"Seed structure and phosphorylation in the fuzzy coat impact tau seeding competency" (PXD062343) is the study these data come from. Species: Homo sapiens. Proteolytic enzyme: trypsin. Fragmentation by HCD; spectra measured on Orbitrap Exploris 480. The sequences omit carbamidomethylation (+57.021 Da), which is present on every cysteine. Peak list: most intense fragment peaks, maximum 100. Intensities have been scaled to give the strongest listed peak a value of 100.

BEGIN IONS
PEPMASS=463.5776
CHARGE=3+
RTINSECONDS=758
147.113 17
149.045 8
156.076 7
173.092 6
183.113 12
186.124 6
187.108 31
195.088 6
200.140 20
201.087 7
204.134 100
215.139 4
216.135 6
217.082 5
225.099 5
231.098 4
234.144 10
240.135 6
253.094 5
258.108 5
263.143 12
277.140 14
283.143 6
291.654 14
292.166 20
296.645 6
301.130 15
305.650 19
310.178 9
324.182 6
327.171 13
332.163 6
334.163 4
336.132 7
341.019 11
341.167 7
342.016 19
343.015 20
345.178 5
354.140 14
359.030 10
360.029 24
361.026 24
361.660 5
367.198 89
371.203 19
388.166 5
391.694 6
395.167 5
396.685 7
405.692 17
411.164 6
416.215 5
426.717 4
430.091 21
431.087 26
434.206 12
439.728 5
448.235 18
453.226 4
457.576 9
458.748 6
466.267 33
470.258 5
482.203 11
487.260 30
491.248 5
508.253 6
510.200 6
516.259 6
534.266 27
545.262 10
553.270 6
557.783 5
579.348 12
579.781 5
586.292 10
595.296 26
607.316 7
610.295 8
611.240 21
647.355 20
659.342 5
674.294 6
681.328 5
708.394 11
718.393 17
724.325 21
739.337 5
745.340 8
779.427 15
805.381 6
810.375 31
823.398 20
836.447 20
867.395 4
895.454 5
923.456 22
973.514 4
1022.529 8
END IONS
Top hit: no reliable match
Neutral mass: 1387.711 Da